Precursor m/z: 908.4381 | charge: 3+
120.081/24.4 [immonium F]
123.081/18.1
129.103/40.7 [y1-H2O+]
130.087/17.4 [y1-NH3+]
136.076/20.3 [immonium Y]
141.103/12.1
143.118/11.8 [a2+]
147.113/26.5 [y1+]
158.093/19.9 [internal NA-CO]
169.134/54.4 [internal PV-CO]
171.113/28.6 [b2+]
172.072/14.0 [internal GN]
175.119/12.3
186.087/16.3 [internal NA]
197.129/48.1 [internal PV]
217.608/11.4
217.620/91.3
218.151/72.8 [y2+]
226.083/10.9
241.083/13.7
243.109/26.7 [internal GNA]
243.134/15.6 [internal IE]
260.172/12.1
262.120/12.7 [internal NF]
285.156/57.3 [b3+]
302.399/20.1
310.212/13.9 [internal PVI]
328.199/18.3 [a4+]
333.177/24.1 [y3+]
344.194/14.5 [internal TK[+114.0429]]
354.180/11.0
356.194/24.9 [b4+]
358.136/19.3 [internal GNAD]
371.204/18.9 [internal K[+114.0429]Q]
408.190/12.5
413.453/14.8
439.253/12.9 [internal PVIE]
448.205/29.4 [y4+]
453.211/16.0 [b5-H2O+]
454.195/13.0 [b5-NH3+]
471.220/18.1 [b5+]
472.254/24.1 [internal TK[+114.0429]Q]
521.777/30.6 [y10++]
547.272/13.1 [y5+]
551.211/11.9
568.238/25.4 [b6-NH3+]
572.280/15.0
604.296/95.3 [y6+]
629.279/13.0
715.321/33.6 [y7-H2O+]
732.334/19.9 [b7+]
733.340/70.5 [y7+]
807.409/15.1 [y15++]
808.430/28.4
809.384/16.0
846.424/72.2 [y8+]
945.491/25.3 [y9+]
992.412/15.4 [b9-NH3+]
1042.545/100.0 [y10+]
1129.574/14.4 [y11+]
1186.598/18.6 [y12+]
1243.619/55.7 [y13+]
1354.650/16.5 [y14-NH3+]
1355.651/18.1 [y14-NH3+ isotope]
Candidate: LGNADNFNYTK[+114.0429]QGGSPVIEGVDDAK [high, 99%]
Modified residues: a diglycine remnant of ubiquitin on K11
Formula: C116H179N33O43
Mass error: +3.3 ppm
Explained intensity: 81%
Backbone bonds with an ion: 19 of 24
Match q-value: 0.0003
From protein: Unconventional myosin-Va (MYO5A, Q9Y4I1)
Location: 279-303
Species: Homo sapiens
Neutral mass: 2722.292 Da
Order not fixed by the main ion series: L1-G2, N6-F7, N8-T10, K11-Q12

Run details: Species of origin: Homo sapiens. Experimental condition: strain: U2OS; material: cells; treatment: MG132 (proteasome inhibitor); dose: 10 µM; time: 4 h; medium: DMEM with 10% fetal bovine serum; extract: diGly (K-ε-GG) antibody enrichment; fraction: pool P2. The proteins had been digested by trypsin. Fragment spectra were generated by HCD and measured on Q Exactive.